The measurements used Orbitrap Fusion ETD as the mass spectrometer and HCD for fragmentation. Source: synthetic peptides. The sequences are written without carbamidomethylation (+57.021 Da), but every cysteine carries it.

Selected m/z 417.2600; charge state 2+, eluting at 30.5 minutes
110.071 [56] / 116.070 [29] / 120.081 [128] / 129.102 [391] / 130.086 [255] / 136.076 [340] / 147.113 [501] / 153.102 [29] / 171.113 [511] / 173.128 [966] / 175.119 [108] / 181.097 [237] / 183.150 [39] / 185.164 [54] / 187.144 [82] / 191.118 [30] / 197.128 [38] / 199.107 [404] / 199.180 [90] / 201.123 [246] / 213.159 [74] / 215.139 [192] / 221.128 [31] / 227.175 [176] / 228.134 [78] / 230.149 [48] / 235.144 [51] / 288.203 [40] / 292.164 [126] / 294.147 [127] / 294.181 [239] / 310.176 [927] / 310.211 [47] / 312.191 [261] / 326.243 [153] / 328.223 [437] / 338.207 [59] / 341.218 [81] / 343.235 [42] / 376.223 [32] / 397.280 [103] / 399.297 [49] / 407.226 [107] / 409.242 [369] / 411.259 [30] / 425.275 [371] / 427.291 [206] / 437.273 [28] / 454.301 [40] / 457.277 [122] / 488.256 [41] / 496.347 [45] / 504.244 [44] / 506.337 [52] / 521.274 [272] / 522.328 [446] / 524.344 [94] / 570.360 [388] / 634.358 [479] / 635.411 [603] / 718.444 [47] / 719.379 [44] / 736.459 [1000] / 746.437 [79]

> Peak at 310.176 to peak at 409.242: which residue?
The separation is 99.066, consistent with valine (V) at residue mass 99.068.

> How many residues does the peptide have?
Peptide length = 7 residues.

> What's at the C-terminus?
That is lysine (K).

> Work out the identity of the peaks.
y6 736.46, y2 310.18, y5 635.41, a2 171.11, y1 147.11, y4 522.33, int(TIL) 328.22, b2 199.11, y1-H2O 129.10, b4 425.28, y3 409.24, Imm-Y 136.08, b3 312.19, y1-NH3 130.09, b3-H2O 294.18, b2-H2O 181.10, int(TILV) 427.29, int(TI) 215.14, int(IL) 227.18, int(ILV) 326.24, y2-H2O 292.16, a4 397.28, b5 524.34, int(IL-CO) 199.18, int(TI-CO) 187.14, int(LV) 213.16, int(LV-CO) 185.16, b5-H2O 506.34, y6-H2O 718.44, int(TIL-H2O) 310.21, a5 496.35, int(TI-H2O) 197.13, int(LVY) 376.22

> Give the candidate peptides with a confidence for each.
PTILVYK
Probability correct: 0.99
Close rivals: -

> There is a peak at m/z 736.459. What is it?
The signal at m/z 736.459 is annotated y6: the last 6 residues (TILVYK), charge 1+.